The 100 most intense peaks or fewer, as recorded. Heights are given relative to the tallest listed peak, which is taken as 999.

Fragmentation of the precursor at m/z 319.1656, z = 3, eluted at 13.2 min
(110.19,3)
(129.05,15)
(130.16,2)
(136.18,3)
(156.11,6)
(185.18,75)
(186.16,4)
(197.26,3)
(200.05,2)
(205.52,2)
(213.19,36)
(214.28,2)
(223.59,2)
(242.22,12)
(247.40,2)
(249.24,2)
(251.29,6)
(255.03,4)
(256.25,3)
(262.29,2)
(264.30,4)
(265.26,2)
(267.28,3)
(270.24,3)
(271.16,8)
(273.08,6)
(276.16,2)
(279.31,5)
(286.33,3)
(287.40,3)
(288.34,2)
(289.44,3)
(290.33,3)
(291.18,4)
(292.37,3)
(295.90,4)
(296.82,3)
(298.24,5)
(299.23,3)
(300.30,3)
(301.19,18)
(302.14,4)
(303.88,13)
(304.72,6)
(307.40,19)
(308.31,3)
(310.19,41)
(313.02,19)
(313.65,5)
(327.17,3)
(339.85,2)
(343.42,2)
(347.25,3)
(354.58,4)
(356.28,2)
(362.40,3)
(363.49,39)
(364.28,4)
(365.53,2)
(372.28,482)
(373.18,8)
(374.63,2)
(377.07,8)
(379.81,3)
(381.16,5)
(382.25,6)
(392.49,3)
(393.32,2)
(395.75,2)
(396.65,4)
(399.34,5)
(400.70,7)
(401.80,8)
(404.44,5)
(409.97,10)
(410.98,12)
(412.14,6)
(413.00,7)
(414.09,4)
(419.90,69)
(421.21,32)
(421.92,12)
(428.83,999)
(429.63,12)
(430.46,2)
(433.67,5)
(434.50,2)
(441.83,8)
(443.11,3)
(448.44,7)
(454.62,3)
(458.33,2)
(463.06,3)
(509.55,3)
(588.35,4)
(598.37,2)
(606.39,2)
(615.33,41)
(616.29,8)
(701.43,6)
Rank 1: VLKSEQDH - high, 90%
PTMs: none
Elemental formula: C40H66N12O15
Precursor mass error: -2.2 ppm
Bond coverage: 3 of 7
Protein: Uncharacterized protein (NWMN_0364, A0A0H3K685)
Location: 183-190
Peaks accounted for:
615.33	y5
372.28	y6^2
428.83	y7^2
213.19	b2
363.49	y6-H2O^2
419.90	y7-H2O^2
185.18	a2
616.29	y5 isotope

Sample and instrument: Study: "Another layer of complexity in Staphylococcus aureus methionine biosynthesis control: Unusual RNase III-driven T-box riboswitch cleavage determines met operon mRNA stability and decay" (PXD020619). Sample species: Staphylococcus aureus subsp. aureus str. Newman. Proteins were digested with trypsin. Peptide fragmentation: CID. The fragment scans are low resolution (about ±0.5 m/z).